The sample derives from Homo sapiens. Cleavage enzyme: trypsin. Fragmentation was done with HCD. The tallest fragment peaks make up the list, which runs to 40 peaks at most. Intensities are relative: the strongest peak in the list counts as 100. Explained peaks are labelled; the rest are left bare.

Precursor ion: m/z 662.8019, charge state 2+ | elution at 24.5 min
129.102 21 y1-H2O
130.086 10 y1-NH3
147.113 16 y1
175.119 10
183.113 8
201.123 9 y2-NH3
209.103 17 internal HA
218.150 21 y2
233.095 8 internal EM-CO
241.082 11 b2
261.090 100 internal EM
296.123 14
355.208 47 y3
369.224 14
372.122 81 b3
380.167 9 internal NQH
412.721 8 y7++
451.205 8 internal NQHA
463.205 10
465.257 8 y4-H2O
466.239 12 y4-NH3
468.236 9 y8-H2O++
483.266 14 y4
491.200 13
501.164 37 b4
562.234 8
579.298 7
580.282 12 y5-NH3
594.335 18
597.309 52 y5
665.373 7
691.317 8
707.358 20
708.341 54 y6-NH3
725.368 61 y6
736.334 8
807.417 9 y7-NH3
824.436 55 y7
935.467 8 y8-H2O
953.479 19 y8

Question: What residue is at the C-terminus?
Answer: K, lysine.

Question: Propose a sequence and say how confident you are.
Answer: (pyro)-QEMEVQNQHAK
How sure: 99%
Lower-ranked matches: none close

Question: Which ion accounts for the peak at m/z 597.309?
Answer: m/z 597.309 is due to y5, that is, the last 5 residues (NQHAK), charge 1+.

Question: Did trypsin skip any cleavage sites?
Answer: No missed cleavages.

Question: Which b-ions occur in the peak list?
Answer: b2, b3 and b4.